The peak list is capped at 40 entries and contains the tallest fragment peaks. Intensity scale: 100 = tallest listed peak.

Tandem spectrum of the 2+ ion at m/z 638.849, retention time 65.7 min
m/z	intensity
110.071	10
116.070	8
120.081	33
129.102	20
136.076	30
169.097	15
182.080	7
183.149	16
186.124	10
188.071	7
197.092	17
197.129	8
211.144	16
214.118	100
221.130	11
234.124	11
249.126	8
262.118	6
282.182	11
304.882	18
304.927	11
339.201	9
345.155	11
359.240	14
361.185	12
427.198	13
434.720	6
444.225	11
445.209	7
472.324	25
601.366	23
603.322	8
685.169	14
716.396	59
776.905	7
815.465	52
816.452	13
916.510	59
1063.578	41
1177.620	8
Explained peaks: y3 (359.240); y4 (472.324); y5 (601.366); y6 (716.396); y7 (815.465); y8 (916.510); y9 (1063.578); y10 (1177.620); b2 (214.118); b3 (361.185); b2-NH3 (197.092); b4-H2O (444.225); b4-NH3 (445.209); a2 (186.124); int. NF-CO (234.124); int. NF (262.118); immonium F (120.081)
Peptide matches:
1. VNFTVDEIRAL (99%)
Explained intensity: 64%
Cleavages seen: 8 of 10
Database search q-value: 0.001
Residues the ladder does not order: R9-L11

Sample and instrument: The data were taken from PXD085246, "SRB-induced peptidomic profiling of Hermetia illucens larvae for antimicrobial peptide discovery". Source species: Hermetia illucens. No protease step here; the peptides were measured undigested. Data were collected with HCD fragmentation on Q Exactive HF-X.